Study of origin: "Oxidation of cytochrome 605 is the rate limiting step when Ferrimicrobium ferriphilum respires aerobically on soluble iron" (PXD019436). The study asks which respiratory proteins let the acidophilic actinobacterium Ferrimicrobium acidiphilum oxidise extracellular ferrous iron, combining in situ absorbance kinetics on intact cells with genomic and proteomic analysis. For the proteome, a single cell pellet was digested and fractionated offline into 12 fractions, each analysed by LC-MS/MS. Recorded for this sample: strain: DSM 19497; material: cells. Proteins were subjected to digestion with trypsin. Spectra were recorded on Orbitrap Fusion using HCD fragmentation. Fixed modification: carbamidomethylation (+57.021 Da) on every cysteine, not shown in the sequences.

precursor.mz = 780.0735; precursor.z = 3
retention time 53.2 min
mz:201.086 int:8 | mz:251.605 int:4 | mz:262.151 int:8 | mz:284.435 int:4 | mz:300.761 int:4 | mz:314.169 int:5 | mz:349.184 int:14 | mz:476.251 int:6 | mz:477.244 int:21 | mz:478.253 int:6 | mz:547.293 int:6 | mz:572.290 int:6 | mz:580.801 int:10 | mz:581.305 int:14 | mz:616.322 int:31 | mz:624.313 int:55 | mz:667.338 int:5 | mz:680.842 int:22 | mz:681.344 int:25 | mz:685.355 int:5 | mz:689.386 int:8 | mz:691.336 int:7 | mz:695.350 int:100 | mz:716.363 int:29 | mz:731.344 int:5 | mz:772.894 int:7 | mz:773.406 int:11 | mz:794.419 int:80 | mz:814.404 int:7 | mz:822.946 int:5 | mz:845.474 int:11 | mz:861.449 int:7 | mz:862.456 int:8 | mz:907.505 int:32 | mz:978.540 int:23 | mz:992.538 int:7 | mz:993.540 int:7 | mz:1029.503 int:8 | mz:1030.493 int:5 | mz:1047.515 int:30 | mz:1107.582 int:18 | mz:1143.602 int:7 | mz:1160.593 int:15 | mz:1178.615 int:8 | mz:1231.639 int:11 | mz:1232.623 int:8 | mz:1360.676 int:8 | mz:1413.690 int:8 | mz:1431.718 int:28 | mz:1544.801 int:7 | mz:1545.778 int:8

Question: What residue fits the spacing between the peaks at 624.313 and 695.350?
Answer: Observed difference: 71.037. Matching residue: alanine (A). Residue mass: 71.037.

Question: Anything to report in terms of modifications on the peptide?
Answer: Modifications to report: none.

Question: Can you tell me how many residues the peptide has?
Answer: Residue count: 24.

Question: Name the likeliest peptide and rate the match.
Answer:
1. LGFSAAGSGLGELAEALVAFQSSR, very high

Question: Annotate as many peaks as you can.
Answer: y2 at 262.151, y3 at 349.184, y4 at 477.244, y5 at 624.313, y6 at 695.350, y7 at 794.419, y8 at 907.505, y9 at 978.540, y10 at 1107.582, y11 at 1178.615, b5 at 476.251, b6 at 547.293, b8 at 691.336, b10 at 861.449, b12 at 1047.515, b13 at 1160.593, b14 at 1231.639, b15 at 1360.676, b16 at 1431.718, b17 at 1544.801, y11-NH3^2+ at 581.305, b12-H2O at 1029.503, internal AE at 201.086, internal ELA at 314.169

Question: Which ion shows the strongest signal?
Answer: The peak at m/z 695.350 belongs to y6, i.e. the last 6 residues (AFQSSR), charge 1+.

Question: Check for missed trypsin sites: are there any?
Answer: No missed cleavages.